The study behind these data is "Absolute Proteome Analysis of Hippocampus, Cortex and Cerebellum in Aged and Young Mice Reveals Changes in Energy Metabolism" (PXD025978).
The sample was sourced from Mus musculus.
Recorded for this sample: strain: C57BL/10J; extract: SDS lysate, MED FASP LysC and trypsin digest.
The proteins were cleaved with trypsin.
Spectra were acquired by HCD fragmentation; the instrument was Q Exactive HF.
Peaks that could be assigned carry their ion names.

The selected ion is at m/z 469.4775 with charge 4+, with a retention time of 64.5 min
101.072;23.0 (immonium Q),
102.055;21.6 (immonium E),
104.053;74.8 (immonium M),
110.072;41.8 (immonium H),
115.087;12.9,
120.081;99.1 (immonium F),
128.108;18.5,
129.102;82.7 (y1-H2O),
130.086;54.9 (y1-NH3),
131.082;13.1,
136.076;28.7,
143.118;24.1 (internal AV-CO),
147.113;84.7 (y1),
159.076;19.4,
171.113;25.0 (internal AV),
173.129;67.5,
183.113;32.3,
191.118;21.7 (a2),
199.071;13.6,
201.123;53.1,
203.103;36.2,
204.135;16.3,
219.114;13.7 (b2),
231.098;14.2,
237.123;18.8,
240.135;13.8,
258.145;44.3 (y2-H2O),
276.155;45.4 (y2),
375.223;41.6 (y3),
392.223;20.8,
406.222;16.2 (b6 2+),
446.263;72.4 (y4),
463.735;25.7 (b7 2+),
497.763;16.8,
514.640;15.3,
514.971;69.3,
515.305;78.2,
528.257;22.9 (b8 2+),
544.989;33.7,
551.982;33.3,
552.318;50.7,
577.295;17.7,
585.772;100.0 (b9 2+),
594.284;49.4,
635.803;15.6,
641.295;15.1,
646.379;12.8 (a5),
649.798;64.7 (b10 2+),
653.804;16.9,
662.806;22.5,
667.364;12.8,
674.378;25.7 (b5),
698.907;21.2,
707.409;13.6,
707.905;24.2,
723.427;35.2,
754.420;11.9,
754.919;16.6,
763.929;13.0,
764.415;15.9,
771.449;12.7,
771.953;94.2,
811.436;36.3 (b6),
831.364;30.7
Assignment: AFRWLHN(deam)EDQMAVEK, probability 98%
Molecular formula: C83H123N23O25S | Monoisotopic mass: 1873.8781 Da | Matched intensity: 49% | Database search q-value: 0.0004 | Neutral mass: 1873.881 Da